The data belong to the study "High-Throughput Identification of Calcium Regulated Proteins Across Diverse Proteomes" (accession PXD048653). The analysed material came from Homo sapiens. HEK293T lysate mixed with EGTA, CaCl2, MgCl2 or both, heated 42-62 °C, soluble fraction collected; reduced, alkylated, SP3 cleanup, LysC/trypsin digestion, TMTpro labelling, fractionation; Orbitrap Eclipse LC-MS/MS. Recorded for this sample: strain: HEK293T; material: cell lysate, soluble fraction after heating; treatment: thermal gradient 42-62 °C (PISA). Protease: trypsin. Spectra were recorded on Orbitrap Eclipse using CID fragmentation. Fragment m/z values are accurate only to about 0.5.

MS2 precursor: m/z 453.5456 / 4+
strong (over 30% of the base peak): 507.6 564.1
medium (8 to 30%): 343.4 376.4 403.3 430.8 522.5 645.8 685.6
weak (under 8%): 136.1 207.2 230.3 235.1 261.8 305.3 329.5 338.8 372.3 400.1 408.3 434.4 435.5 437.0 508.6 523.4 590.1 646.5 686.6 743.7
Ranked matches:
- [TMTpro]-K[TMTpro]YIIYAK[TMTpro], very likely
Elemental formula: C69[13C]21H146N12[15N]6O19
Monoisotopic mass: 1810.1538 Da
Mass error: -0.3 ppm
Bonds covered: 3 of 6
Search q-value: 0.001
Protein: DNA replication licensing factor MCM2 (MCM2, P49736)
Residues: 722-728
Taxon: Homo sapiens
Precursor neutral mass: 1810.153 Da
Residues whose order the peaks leave open: K1-I3, A6-K7
Peak annotations: 136.1: Y immonium; 261.8: y2 2+; 343.4: y3 2+; 507.6: b3 2+; 522.5: y2; 523.4: y2 isotope; 564.1: b4 2+; 645.8: b5 2+; 685.6: y3; 686.6: y3 isotope